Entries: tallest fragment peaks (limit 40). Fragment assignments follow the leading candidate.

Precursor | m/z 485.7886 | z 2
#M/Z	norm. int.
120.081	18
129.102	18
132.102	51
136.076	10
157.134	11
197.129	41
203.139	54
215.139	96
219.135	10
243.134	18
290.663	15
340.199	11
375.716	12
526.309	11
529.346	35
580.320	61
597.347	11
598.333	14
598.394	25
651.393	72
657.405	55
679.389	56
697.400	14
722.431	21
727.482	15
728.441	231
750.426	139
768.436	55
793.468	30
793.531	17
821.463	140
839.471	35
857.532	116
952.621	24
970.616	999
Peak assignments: 132.102 = y(1) +L, 203.139 = y(2) +A, 529.346 = y(5) +RVA, 657.405 = y(6) +Q, 728.441 = y(7) +A, 243.134 = b(2) +EL, 598.333 = b(5) +AQR, 697.400 = b(6) +V, 768.436 = b(7) +A, 839.471 = b(8) +A, 580.320 = b(5)-H2O, 290.663 = b(5)-H2O++, 679.389 = b(6)-H2O, 340.199 = b(6)-H2O++, 750.426 = b(7)-H2O, 375.716 = b(7)-H2O++, 821.463 = b(8)-H2O, 215.139 = a(2)
Proposed sequence: ELAQRVAAL [0.99]
Chemical formula: C42H75N13O13 | Theoretical neutral mass: 969.5607 Da | Cleavages seen: 7 of 8 | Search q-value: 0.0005 | Species: Homo sapiens | Precursor neutral mass: 969.563 Da

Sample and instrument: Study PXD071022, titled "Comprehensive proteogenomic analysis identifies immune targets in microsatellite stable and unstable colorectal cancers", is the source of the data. Origin (species): Homo sapiens. Experimental condition: material: primary tumor tissue (colon); clinical group: colorectal signet ring cell carcinoma; extract: HLA class I peptides (W6/32 immunoprecipitation). Was there a digestion step? No, the peptides were measured without protease treatment. Instrument: Orbitrap Ascend.